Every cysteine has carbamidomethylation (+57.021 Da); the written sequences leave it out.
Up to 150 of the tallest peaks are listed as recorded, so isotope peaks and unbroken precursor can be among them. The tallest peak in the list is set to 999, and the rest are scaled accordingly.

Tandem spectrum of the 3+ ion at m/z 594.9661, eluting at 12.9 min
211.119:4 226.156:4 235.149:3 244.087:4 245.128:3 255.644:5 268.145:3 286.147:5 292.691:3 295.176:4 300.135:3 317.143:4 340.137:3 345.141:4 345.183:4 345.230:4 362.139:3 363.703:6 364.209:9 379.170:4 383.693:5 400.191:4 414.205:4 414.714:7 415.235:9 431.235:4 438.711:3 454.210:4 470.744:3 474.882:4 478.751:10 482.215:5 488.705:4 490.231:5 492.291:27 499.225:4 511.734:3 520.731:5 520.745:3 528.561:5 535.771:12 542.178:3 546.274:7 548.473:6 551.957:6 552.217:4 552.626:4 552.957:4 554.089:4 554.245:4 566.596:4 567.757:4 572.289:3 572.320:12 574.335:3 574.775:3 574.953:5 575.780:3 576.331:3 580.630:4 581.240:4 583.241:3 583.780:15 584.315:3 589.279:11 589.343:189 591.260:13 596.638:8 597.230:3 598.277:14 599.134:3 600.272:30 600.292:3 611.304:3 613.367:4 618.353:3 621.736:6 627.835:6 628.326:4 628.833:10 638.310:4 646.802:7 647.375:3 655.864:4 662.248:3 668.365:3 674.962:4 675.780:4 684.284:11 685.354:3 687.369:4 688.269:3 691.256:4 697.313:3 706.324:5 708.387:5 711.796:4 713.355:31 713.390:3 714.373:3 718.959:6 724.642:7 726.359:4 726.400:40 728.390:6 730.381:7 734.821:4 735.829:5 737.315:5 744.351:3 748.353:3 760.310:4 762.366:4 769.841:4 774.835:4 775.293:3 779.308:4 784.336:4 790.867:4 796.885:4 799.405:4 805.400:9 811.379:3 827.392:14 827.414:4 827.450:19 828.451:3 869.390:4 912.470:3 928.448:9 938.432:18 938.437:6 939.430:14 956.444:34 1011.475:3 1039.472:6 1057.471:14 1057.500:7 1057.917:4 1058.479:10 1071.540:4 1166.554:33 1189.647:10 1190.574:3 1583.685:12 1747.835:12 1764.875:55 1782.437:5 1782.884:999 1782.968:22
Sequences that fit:
1. ERQDAINETHPFGIR	0.99
PTMs: none; Elemental formula: C76H119N25O25; Error: -2.5 ppm; Matched intensity: 69%; Bonds covered: 11 of 14; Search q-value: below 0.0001; Source protein: Low affinity vacuolar monovalent cation/H(+) antiporter (VNX1, P42839); Observed mass: 1781.876 Da; Order not shown by the fragments: E1-R2, F12-G13, I14-R15
Labelled peaks: precursor 1782.884 | y5 589.343 | y6 726.400 | b8 956.444 | b6 713.355 | b5 600.272 | y4 492.291 | y7 827.450 | b8-H2O 938.432 | b8-H2O M+1 939.430 | b7 827.392 | y9^2 535.771 | y5-NH3 572.320 | y8^2 478.751 | PFGI internal 415.235 | a8 928.448 | y6^2 363.703 | y11^2 627.835 | b9-H2O 1039.472 | b9-NH3^2 520.731 | b2 286.147 | NET internal 345.141 | a7 799.405 | b3 414.205 | y5^2 295.176 | RQD internal 400.191 | y7 M+1 828.451 | b13^2 748.353 | b5-NH3 583.241

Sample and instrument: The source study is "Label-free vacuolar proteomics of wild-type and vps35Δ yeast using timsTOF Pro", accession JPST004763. The sample material stems from Saccharomyces cerevisiae. The sample: strain: BY4741; material: isolated vacuoles; genotype: vps35 deletion; time: stationary phase. Digestion: trypsin. Acquisition was done on timsTOF Pro.